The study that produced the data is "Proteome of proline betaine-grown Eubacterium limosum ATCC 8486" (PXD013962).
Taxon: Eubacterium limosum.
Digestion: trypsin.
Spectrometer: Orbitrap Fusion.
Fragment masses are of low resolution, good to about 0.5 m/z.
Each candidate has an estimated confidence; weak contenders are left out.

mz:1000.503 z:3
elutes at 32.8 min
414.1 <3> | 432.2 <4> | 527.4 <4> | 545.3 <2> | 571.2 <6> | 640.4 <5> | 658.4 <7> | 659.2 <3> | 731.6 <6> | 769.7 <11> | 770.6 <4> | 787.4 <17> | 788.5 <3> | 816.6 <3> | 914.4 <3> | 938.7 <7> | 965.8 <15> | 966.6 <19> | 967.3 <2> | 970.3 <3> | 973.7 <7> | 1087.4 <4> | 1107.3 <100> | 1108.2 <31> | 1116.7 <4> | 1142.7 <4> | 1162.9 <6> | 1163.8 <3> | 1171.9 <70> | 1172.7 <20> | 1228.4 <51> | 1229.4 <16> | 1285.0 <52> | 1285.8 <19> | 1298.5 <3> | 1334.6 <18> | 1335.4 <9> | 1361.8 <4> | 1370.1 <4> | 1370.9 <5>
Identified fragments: 1298.5 (y11) | 816.6 (y14^2+ +GIY) | 1107.3 (y20^2+) | 1171.9 (y21^2+ +E) | 1228.4 (y22^2+ +L) | 1285.0 (y23^2+ +L) | 1334.6 (y24^2+ +V) | 432.2 (b4) | 545.3 (b5 +L) | 658.4 (b6 +L) | 787.4 (b7 +E) | 527.4 (b5-H2O) | 640.4 (b6-H2O) | 659.2 (b6 iso1) | 788.5 (b7 iso1)
Putative peptide: TC[Carbamidomethyl]AVLLEPIQGEGGIYPADHEYLQAVR (probable)
Modified residues: carbamidomethylation on C2
Calculated monoisotopic mass: 2998.4859 Da
Intensity explained: 61%
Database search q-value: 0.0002
Precursor neutral mass: 2998.487 Da